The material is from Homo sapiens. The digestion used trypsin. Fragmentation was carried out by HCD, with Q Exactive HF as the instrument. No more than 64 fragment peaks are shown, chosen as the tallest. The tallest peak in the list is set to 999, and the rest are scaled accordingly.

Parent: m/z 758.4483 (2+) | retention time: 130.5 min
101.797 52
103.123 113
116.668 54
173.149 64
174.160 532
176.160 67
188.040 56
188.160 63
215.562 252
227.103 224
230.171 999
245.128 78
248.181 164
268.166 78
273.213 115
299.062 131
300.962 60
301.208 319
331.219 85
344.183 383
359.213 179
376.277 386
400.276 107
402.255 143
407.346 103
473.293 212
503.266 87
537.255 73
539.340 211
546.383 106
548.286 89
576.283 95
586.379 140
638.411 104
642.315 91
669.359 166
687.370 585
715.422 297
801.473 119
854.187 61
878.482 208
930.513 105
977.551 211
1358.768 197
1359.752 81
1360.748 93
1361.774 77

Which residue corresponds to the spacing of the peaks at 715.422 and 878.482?
Observed 163.060, residue mass 163.063, matched to tyrosine (Y).

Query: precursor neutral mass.
From (m/z − 1.00728) × 2 we get 1514.882 Da.

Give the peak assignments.
230.17 cleaved tag | 273.21 a1 | 301.21 b1 | 376.28 y1 | 402.26 b2 | 473.29 b3 | 539.34 y2 | 586.38 b4 | 638.41 y3 | 715.42 b5 | 801.47 y4 | 878.48 b6 | 930.51 y5 | 977.55 b7

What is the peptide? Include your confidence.
  [TMT6plex]-ATALEYVYK[TMT6plex]: near certain

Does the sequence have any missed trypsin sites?
There are none.

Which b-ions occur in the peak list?
b1, b2, b3, b4, b5, b6 and b7.